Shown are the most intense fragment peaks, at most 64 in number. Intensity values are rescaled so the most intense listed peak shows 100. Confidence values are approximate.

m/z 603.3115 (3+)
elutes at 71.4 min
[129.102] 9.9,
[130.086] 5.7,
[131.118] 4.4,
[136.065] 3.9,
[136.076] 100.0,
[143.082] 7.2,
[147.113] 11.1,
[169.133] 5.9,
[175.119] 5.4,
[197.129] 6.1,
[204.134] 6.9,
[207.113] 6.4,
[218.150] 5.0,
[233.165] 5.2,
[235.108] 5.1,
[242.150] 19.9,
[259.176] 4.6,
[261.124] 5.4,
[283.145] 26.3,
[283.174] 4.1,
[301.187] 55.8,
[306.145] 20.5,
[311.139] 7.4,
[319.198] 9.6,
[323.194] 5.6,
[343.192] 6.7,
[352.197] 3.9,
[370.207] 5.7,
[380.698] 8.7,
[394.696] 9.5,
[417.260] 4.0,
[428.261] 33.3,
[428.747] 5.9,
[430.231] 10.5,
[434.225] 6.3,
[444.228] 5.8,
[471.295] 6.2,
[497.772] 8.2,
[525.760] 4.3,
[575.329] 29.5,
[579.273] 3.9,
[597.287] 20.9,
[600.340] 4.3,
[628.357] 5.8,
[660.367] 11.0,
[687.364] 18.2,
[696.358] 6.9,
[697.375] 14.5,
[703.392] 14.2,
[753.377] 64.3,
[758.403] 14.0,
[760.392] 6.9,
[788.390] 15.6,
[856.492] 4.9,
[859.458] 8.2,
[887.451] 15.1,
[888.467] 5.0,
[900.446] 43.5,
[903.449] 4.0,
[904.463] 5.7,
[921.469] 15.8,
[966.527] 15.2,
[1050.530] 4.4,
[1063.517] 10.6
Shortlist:
#1 FLRPNC(cam)VYASEGLPGK, very strong
Modifications: carbamidomethylation on C6
Elemental formula: C81H126N22O23S
Error: +2.2 ppm
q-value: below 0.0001
Protein: Potassium voltage-gated channel subfamily B member 1 (Kcnb1, Q03717)
Position in protein: 807-822
Interpreted peaks:
[129.102] 9.9 <y1-H2O>,
[130.086] 5.7 <y1-NH3>,
[131.118] 4.4 <?>,
[136.065] 3.9 <?>,
[136.076] 100.0 <Imm-Y>,
[143.082] 7.2 <?>,
[147.113] 11.1 <y1>,
[169.133] 5.9 <?>,
[175.119] 5.4 <?>,
[197.129] 6.1 <?>,
[204.134] 6.9 <y2>,
[207.113] 6.4 <?>,
[218.150] 5.0 <?>,
[233.165] 5.2 <a2>,
[235.108] 5.1 <?>,
[242.150] 19.9 <?>,
[259.176] 4.6 <?>,
[261.124] 5.4 <?>,
[283.145] 26.3 <?>,
[283.174] 4.1 <y3-H2O>,
[301.187] 55.8 <y3>,
[306.145] 20.5 <?>,
[311.139] 7.4 <?>,
[319.198] 9.6 <?>,
[323.194] 5.6 <?>,
[343.192] 6.7 <?>,
[352.197] 3.9 <?>,
[370.207] 5.7 <?>,
[380.698] 8.7 <?>,
[394.696] 9.5 <b6^2+>,
[417.260] 4.0 <b3>,
[428.261] 33.3 <?>,
[428.747] 5.9 <?>,
[430.231] 10.5 <?>,
[434.225] 6.3 <?>,
[444.228] 5.8 <b7^2+>,
[471.295] 6.2 <y5>,
[497.772] 8.2 <?>,
[525.760] 4.3 <b8^2+>,
[575.329] 29.5 <?>,
[579.273] 3.9 <?>,
[597.287] 20.9 <?>,
[600.340] 4.3 <y6>,
[628.357] 5.8 <b5>,
[660.367] 11.0 <?>,
[687.364] 18.2 <y7>,
[696.358] 6.9 <?>,
[697.375] 14.5 <?>,
[703.392] 14.2 <?>,
[753.377] 64.3 <?>,
[758.403] 14.0 <y8>,
[760.392] 6.9 <a6>,
[788.390] 15.6 <b6>,
[856.492] 4.9 <?>,
[859.458] 8.2 <a7>,
[887.451] 15.1 <b7>,
[888.467] 5.0 <?>,
[900.446] 43.5 <?>,
[903.449] 4.0 <y9-H2O>,
[904.463] 5.7 <parent^2+>,
[921.469] 15.8 <y9>,
[966.527] 15.2 <?>,
[1050.530] 4.4 <b8>,
[1063.517] 10.6 <?>

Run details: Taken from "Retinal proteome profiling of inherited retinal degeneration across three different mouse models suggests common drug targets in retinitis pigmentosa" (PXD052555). Taxonomy: Mus musculus. The proteins had been digested by trypsin. How were the spectra acquired? On Q Exactive, using HCD.